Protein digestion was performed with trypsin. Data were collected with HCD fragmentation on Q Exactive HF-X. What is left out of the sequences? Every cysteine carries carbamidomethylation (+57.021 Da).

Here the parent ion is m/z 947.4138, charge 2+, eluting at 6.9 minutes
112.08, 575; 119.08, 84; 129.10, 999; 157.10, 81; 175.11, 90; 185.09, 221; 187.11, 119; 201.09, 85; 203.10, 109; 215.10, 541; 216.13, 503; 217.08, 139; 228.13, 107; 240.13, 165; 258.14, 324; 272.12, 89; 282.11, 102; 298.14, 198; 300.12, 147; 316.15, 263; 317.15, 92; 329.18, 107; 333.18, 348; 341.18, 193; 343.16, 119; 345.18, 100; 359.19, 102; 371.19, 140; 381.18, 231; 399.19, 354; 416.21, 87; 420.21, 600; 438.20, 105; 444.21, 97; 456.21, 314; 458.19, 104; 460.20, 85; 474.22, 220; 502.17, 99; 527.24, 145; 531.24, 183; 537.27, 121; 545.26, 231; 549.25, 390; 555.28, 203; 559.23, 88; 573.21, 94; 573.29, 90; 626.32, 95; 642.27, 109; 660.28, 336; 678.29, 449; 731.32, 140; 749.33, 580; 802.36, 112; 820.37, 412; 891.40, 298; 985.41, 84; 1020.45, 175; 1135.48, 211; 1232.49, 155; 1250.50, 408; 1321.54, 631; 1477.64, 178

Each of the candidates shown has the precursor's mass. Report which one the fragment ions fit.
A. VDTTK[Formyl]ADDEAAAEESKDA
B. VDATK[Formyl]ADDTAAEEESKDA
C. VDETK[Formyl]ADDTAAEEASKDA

Option A, VDTTK[Formyl]ADDEAAAEESKDA.

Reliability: good
Explained peaks: {"y13": 1321.54, "y4": 420.21, "y7": 749.33, "b2": 215.10, "internal-SK": 216.13, "y6": 678.29, "y8": 820.37, "y12": 1250.50, "y5": 549.25, "b4-H2O": 399.19, "y3": 333.18, "y6-H2O": 660.28, "internal-TK[Formyl]": 258.14, "y9": 891.40, "b3": 316.15, "internal-TT-H2O": 185.09, "internal-DTTK[Formyl]": 474.22, "y11": 1135.48, "b5-H2O": 555.28, "b3-H2O": 298.14, "internal-TTK[Formyl]-H2O": 341.18, "y5-H2O": 531.24, "y14": 1477.64, "y10": 1020.45, "internal-TK[Formyl]-H2O": 240.13, "y12-H2O": 1232.49, "y7-H2O": 731.32, "internal-DT": 217.08, "a2": 187.11, "internal-K[Formyl]AD": 343.16, "y8-H2O": 802.36, "internal-TT": 203.10, "internal-TK[Formyl]A": 329.18, "internal-K[Formyl]A": 228.13, "internal-K[Formyl]ADD": 458.19, "internal-TTK[Formyl]": 359.19, "internal-ESK": 345.18, "internal-TK[Formyl]AD": 444.21, "internal-TT-CO": 175.11, "b5": 573.29, "internal-EAA": 272.12, "y11-H2O 2+": 559.23, "internal-ESKD": 460.20, "internal-EA": 201.09, "b9-H2O": 985.41}